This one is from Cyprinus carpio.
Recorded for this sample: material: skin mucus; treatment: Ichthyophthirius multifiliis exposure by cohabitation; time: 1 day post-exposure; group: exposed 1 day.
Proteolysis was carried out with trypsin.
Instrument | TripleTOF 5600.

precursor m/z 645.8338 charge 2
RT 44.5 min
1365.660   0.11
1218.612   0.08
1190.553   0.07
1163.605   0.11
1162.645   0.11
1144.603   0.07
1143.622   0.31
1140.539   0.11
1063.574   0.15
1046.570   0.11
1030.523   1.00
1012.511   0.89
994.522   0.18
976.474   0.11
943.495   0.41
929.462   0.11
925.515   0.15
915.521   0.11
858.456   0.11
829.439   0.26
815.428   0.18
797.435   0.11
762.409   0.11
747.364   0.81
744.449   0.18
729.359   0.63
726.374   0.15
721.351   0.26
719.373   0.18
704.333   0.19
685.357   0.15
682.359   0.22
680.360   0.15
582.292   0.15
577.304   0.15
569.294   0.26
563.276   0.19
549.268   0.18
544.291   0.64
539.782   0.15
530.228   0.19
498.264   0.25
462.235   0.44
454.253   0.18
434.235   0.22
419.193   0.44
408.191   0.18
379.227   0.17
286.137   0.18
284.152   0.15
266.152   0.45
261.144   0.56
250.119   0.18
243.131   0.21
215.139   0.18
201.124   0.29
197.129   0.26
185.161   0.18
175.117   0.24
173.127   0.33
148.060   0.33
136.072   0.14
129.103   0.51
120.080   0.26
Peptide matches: {"AKDFPSTPVSLE": "90%"}
Error: +2.1 ppm | Matched intensity: 50% | Cleavages seen: 5 of 11 | Residues whose order the peaks leave open: A1-F4, P5-T7, P8-V9
Ions assigned: y1 148.060; y2 261.144; y5 544.291; y8 829.439; b4 462.235; b7 747.364; b9 943.495; b10 1030.523; b11 1143.622; y2-18 243.131; b7-18 729.359; b10-18 1012.511; a7 719.373; int(SL-28) 173.127; int(PV) 197.129; int(SL) 201.124; int(PSTPVS) 569.294; immonium F 120.080